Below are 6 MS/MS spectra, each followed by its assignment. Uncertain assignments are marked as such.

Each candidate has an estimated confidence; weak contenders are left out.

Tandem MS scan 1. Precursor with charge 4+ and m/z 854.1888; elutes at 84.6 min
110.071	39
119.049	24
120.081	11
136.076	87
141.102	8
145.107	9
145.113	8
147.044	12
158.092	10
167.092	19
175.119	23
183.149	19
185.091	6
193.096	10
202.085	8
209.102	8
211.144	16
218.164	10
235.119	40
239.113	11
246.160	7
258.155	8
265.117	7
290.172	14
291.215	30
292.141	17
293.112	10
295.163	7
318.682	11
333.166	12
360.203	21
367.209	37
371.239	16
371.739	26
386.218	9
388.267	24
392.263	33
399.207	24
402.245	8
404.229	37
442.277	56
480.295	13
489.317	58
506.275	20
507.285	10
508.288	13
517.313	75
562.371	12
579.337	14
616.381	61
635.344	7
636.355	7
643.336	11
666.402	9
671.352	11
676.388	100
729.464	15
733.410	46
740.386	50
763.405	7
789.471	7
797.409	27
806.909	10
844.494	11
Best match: (itraq4)-TTGIVLDSGDGVTH(cam)NVPIYEGYALPHAIM(ox)R
Estimated confidence: 20%
Alternative assignments: (itraq4)-TTGIVLDSGDGVTHNVPIYEGYALPH(cam)AIM(ox)R [5%]; (itraq4)-TTGIVLDSGDGVTHNVPIYE(cam)GYALPHAIM(ox)R [5%]
Localization is not certain.
Neutral mass: 3412.726 Da
Labelled peaks, taking the likeliest candidate:
110.071 → imm(H)
136.076 → imm(Y)
158.092 → y1-NH3
175.119 → y1
218.164 → a1
246.160 → b1
258.155 → y2-CH4SO
371.239 → y3-CH4SO
386.218 → b3-H2O
404.229 → b3
442.277 → y4-CH4SO
489.317 → a4
506.275 → y4
517.313 → b4
579.337 → y5-CH4SO
616.381 → b5
643.336 → y5
676.388 → y6-CH4SO
729.464 → b6
740.386 → y6
789.471 → y7-CH4SO
844.494 → b7

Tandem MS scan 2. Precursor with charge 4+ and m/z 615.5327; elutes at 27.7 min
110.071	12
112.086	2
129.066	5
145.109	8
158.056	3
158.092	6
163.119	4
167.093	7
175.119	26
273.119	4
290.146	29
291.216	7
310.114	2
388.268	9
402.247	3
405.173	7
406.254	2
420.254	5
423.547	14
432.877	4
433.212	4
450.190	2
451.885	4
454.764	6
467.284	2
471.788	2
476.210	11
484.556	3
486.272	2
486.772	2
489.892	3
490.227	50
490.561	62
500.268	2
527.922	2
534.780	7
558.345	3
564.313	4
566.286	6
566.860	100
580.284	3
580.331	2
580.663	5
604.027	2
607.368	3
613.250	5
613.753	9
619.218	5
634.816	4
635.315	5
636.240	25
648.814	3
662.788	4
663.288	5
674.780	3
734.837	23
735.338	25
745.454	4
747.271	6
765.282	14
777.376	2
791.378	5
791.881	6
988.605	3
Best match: (itraq4)-VH(cam)K(itraq4)EC(cam)C(cam)HGDLLEC(cam)ADDR
Estimated confidence: 60%
Alternative assignments: (itraq4)-VHK(itraq4)E(cam)C(cam)C(cam)HGDLLEC(cam)ADDR [15%]
Localization is not certain.
Neutral mass: 2458.102 Da
Labelled peaks, taking the likeliest candidate:
110.071 → imm(H)
112.086 → imm(R-NH3)
145.109 → intact tag
158.092 → y1-NH3
175.119 → y1
273.119 → y2-NH3
290.146 → y2
310.114 → y5-NH3++
402.247 → int. K(itraq4)E
405.173 → y3
420.254 → b4++
432.877 → b7+++
433.212 → b7+++ M+1
451.885 → b8+++
467.284 → int. H(cam)K(itraq4)
476.210 → y4
490.227 → b9+++
490.561 → b9+++ M+1
500.268 → b5++
527.922 → b10+++
580.284 → b6++
619.218 → y5-NH3
636.240 → y5
648.814 → b7++
734.837 → b9++
735.338 → b9++ M+1
747.271 → y6-H2O
765.282 → y6
791.378 → b10++
791.881 → b10++ M+1

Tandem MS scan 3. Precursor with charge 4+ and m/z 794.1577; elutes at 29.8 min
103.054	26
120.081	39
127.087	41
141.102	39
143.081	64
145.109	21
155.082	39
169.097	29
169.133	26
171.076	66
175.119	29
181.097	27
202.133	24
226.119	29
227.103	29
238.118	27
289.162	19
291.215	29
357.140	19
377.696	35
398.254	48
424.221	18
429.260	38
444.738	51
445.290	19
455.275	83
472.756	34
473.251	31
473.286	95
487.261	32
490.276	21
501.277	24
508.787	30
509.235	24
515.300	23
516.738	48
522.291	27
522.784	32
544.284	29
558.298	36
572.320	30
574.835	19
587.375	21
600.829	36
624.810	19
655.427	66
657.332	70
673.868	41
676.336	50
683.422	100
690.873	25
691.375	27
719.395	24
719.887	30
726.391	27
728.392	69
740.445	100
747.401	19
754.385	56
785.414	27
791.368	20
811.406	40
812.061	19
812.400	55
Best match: (itraq4)-GLTGPIGP(ox)P(ox)GPAGAP(ox)GDK(itraq4)GESGPSGPAGPTGAR
Estimated confidence: 15%
Alternative assignments: (itraq4)-GLTGPIGPP(ox)GP(ox)AGAP(ox)GDK(itraq4)GESGPSGPAGPTGAR [15%]
Localization is not certain.
Neutral mass: 3172.602 Da
Labelled peaks, taking the likeliest candidate:
145.109 → intact tag
175.119 → y1
202.133 → b1
226.119 → int. GPA
357.140 → int. AP(ox)GD
398.254 → b3-H2O
424.221 → int. PAGPT
445.290 → a4
455.275 → b4-H2O
473.286 → b4
501.277 → y5
509.235 → int. P(ox)P(ox)GPAG
558.298 → y6
655.427 → a6
683.422 → b6
726.391 → y8
740.445 → b7
785.414 → y16++
812.061 → y26+++

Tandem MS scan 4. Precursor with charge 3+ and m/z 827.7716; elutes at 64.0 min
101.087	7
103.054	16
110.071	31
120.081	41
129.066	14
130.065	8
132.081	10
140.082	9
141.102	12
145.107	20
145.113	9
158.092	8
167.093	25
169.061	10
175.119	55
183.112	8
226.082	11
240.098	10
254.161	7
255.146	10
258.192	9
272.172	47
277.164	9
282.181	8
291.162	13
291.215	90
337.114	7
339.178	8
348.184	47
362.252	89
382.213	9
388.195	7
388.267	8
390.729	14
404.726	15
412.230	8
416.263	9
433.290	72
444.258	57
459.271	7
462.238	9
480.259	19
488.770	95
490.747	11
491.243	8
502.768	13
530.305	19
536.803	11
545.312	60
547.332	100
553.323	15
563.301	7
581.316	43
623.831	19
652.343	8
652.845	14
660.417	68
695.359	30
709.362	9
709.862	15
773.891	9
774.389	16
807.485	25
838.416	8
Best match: unknown
Neutral mass: 2480.293 Da

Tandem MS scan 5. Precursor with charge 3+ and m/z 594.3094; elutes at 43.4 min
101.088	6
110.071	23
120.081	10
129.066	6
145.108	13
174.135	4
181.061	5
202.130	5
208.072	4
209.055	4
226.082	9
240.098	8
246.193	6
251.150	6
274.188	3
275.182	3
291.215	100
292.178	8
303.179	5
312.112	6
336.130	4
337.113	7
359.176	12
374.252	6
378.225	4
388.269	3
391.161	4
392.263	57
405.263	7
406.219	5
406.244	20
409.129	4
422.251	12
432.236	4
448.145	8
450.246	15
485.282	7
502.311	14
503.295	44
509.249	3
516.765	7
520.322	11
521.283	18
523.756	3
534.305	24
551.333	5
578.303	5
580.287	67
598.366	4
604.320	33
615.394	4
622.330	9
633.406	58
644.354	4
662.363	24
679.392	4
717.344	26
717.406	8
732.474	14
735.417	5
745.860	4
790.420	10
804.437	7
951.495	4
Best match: (itraq4)-GTFATLSELHC(pam)DK(itraq4)
Estimated confidence: 75%
Neutral mass: 1779.906 Da
Labelled peaks:
110.071 → imm(H)
120.081 → imm(F)
145.108 → intact tag
174.135 → a1
202.130 → b1
251.150 → int. LH
274.188 → y1-NH3
275.182 → a2
291.215 → y1
303.179 → b2
312.112 → int. HC(pam)
359.176 → y4++
406.244 → y2
422.251 → a3
432.236 → b3-H2O
450.246 → b3
521.283 → b4
523.756 → y7++
580.287 → y3
604.320 → b5-H2O
622.330 → b5
717.344 → y4
717.406 → b6-H2O
735.417 → b6
745.860 → b12++
804.437 → b7-H2O
951.495 → b8

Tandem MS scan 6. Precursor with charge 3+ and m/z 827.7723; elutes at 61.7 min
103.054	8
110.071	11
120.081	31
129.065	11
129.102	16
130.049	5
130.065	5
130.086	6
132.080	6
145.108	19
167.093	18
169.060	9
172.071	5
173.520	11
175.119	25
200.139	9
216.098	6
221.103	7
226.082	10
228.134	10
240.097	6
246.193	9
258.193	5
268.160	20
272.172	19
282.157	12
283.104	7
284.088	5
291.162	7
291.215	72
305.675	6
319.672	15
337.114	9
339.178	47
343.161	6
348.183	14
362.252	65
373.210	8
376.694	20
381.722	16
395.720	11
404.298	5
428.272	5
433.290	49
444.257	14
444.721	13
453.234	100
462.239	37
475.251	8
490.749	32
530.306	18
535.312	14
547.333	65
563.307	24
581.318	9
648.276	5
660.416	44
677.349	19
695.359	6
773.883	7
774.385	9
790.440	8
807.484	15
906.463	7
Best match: no confident match
Neutral mass: 2480.295 Da

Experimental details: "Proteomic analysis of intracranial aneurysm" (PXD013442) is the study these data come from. The sample is from Homo sapiens. Sample details: material: brain vessel tissue; groups in itraq mix: control and three intracranial aneurysm subgroups (pooled). Protein digestion was performed with trypsin. MS/MS on LTQ Orbitrap, fragmentation by HCD.